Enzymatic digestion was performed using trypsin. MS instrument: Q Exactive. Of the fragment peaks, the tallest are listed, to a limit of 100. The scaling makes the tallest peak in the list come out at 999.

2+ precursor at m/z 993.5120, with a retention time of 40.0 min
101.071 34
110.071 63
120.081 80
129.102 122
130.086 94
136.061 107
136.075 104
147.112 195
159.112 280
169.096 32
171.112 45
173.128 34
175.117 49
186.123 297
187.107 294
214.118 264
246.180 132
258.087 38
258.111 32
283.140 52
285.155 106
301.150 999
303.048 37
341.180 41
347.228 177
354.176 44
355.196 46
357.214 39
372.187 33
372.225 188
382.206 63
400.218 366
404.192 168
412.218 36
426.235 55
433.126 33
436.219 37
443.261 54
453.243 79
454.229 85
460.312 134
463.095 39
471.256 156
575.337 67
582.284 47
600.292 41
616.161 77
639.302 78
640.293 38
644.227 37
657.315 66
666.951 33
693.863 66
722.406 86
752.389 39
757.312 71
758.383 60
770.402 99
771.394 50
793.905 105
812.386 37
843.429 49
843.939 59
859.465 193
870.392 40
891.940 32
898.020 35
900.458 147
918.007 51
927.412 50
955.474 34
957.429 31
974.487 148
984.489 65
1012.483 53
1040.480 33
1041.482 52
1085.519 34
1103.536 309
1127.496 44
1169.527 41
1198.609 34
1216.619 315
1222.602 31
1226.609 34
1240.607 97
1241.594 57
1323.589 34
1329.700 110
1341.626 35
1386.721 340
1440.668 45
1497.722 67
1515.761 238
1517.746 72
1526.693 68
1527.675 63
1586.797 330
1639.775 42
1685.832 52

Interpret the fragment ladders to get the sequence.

Given a precursor m/z of 993.5120 and a charge of 2+, the neutral mass equals 1985.009 Da.

y series, read from the C-terminus, starting from water plus a proton (19.018):
y1 147.112: +128.094 = K
y2 246.180: +99.068 = V
y3 347.228: +101.048 = T
y4 460.312: +113.084 = L/I
y5 575.337: +115.025 = D
y6 722.406: +147.069 = F
y7 859.465: +137.059 = H
y8 974.487: +115.022 = D
y9 1103.536: +129.049 = E
y10 1216.619: +113.083 = L/I
y11 1329.700: +113.081 = L/I
y12 1386.721: +57.021 = G
y13 1515.761: +129.040 = E
y14 1586.797: +71.036 = A
Difference between MH+ and the last y ion: 399.22 = a gap (residues unknown)

Stepping through the b ions from the N-terminus, beginning from a proton (1.007):
b2 187.107: +186.100 = a gap that fits S + V (order open)
b3 301.150: +114.043 = N
b4 400.218: +99.068 = V
b5 471.256: +71.038 = A
b6 600.292: +129.036 = E
b7 657.315: +57.023 = G
b8 770.402: +113.087 = L/I
b(n) 1526.693: +756.291 = a gap (residues unknown)
b(n) 1639.775: +113.082 = L/I
Interval from the last b ion to the full peptide (MH+ less H2O): 328.23 = a gap (residues unknown)

Together the steps give <186.100>NVAEGLLEDHFDLTVK, with each open stretch written as its mass. L is written for L/I.

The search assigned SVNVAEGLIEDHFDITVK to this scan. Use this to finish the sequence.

- SV: calculated 186.100, observed 186.100
Calculated mass 1985.011 Da; observed 1985.009 Da.

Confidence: high
Ion assignments:
y1 147.112
y2 246.180
y3 347.228
y4 460.312
y5 575.337
y6 722.406
y7 859.465
y8 974.487
y9 1103.536
y10 1216.619
y11 1329.700
y12 1386.721
y12^2 693.863
y13 1515.761
y13^2 758.383
y14 1586.797
y14^2 793.905
y15^2 843.429
y16^2 900.458
b2 187.107
b3 301.150
b4 400.218
b5 471.256
b6 600.292
b7 657.315
b8 770.402
b14 1526.693
b15 1639.775
y1-H2O 129.102
y1-NH3 130.086
y9-H2O 1085.519
y10-H2O 1198.609
y16-NH3^2 891.940
b2-H2O 169.096
b3-H2O 283.140
b4-H2O 382.206
b5-H2O 453.243
b5-NH3 454.229
b6-H2O 582.284
b7-H2O 639.302
b7-NH3 640.293
b8-H2O 752.389
a2 159.112
a4 372.225
a5 443.261
internal VA 171.112
internal VN-CO 186.123
internal VN 214.118
internal NVA 285.155
immonium H 110.071
immonium F 120.081